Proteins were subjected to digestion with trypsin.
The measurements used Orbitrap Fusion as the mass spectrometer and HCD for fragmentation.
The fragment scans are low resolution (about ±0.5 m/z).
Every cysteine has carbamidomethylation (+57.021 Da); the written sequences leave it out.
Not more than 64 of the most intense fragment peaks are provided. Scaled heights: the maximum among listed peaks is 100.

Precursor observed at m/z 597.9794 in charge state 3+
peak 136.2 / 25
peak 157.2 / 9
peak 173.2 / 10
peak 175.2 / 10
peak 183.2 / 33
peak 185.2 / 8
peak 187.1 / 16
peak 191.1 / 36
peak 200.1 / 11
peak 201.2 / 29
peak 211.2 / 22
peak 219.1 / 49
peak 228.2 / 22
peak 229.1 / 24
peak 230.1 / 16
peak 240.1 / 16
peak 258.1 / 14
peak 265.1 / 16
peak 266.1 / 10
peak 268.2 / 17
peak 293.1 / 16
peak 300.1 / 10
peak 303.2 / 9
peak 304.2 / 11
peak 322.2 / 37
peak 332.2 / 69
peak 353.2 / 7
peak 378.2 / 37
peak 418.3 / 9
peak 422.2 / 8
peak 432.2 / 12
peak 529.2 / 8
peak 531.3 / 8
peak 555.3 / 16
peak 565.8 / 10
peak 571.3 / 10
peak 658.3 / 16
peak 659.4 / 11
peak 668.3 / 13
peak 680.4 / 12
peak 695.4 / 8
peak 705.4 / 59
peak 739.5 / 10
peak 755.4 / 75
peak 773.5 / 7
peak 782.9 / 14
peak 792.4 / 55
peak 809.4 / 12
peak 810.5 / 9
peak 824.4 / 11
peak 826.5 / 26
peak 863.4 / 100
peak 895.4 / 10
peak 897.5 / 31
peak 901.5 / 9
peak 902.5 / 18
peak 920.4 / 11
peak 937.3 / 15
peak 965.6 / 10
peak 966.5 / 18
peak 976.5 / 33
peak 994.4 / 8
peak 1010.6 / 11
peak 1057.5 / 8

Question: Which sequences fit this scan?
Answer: LNPLSEQLAAPSATHSR
Confidence: almost certain, 99%

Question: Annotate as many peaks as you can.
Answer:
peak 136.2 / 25 ?
peak 157.2 / 9 ?
peak 173.2 / 10 ?
peak 175.2 / 10 y1
peak 183.2 / 33 ?
peak 185.2 / 8 ?
peak 187.1 / 16 ?
peak 191.1 / 36 ?
peak 200.1 / 11 a2 or y3++
peak 201.2 / 29 ?
peak 211.2 / 22 ?
peak 219.1 / 49 ?
peak 228.2 / 22 b2
peak 229.1 / 24 ?
peak 230.1 / 16 ?
peak 240.1 / 16 ?
peak 258.1 / 14 ?
peak 265.1 / 16 ?
peak 266.1 / 10 ?
peak 268.2 / 17 ?
peak 293.1 / 16 ?
peak 300.1 / 10 y9+++
peak 303.2 / 9 ?
peak 304.2 / 11 ?
peak 322.2 / 37 ?
peak 332.2 / 69 ?
peak 353.2 / 7 ?
peak 378.2 / 37 y7++
peak 418.3 / 9 ?
peak 422.2 / 8 ?
peak 432.2 / 12 ?
peak 529.2 / 8 ?
peak 531.3 / 8 ?
peak 555.3 / 16 ?
peak 565.8 / 10 ?
peak 571.3 / 10 y5
peak 658.3 / 16 y6
peak 659.4 / 11 ?
peak 668.3 / 13 ?
peak 680.4 / 12 ?
peak 695.4 / 8 ?
peak 705.4 / 59 ?
peak 739.5 / 10 ?
peak 755.4 / 75 y7
peak 773.5 / 7 ?
peak 782.9 / 14 y15++
peak 792.4 / 55 ?
peak 809.4 / 12 ?
peak 810.5 / 9 ?
peak 824.4 / 11 ?
peak 826.5 / 26 y8
peak 863.4 / 100 ?
peak 895.4 / 10 b8
peak 897.5 / 31 y9
peak 901.5 / 9 ?
peak 902.5 / 18 ?
peak 920.4 / 11 ?
peak 937.3 / 15 ?
peak 965.6 / 10 ?
peak 966.5 / 18 b9
peak 976.5 / 33 ?
peak 994.4 / 8 ?
peak 1010.6 / 11 y10
peak 1057.5 / 8 ?

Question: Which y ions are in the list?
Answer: y1, y5, y6, y7, y8, y9, y10 and y15.

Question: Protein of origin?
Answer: Probable threonine--tRNA ligase, cytoplasmic (AB1Y20_004623, A0AB34IZL9), residues 18 to 34.

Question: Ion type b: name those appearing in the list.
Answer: b2, b8 and b9.

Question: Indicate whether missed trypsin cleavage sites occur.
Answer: It has none.